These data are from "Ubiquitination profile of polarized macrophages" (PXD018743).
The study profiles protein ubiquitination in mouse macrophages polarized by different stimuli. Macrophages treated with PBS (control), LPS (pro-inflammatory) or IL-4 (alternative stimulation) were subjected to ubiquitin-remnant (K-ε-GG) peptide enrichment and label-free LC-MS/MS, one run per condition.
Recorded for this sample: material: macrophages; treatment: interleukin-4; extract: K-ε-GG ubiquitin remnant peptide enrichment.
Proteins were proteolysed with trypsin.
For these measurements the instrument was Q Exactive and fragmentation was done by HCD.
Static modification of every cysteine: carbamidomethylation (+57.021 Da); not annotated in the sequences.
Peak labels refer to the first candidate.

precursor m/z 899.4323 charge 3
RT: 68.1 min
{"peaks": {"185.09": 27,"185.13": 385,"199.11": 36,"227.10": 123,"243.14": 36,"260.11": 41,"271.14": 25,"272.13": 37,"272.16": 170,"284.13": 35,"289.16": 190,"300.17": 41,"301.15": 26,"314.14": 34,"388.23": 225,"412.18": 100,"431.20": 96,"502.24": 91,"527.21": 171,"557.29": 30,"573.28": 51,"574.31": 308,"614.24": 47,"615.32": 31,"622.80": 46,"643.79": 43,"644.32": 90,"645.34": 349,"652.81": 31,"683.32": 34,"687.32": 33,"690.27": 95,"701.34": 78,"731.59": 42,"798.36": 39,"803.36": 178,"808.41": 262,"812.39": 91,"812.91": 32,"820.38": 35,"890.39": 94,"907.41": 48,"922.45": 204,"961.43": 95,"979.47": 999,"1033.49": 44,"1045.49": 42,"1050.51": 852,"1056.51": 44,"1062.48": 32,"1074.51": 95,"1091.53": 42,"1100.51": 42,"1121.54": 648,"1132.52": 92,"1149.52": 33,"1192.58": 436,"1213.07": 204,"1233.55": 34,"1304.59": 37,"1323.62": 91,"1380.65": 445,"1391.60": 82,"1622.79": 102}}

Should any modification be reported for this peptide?
Yes, the peptide bears a diglycine remnant of ubiquitin on K11.

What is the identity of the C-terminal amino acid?
Residue: arginine (R).

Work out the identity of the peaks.
- y2 +NR, 289.16
- y3 +V, 388.23
- y4 +W, 574.31
- y5 +A, 645.34
- y6 +Y, 808.41
- y7 +N, 922.45
- y8 +G, 979.47
- y9 +A, 1050.51
- y10 +A, 1121.54
- y11 +A, 1192.58
- y12 +M, 1323.62
- y13 +G, 1380.65
- y14 +K[GG], 1622.79
- y21^2, 1213.07
- b2 +IA, 185.13
- b3 +S, 272.16
- b8, 798.36
- b9 +Y, 961.43
- b10 +L, 1074.51
- y2-17, 272.13
- y4-17, 557.29
- y9-17, 1033.49
- b10-18, 1056.51
- internal SP, 185.09
- internal PE-28, 199.11
- internal PE, 227.10
- internal GMA, 260.11
- internal AAAG, 271.14
- internal PEG, 284.13
- internal K[GG]G, 300.17
- internal SPE, 314.14
- internal PEGQ, 412.18
- internal K[GG]GM, 431.20
- internal K[GG]GMA, 502.24
- internal PEGQD, 527.21
- internal PEGQDY, 690.27

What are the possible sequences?
IASPEGQDYLK[GG]GMAAAGNYAWVNR (very strong, 99%)

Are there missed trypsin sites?
Count: 0.

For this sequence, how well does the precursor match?
Using the theoretical m/z of 899.4344, one obtains an error of -2.3 ppm.

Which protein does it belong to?
RNA-splicing ligase RtcB homolog (Rtcb, Q99LF4), residues 298 to 321.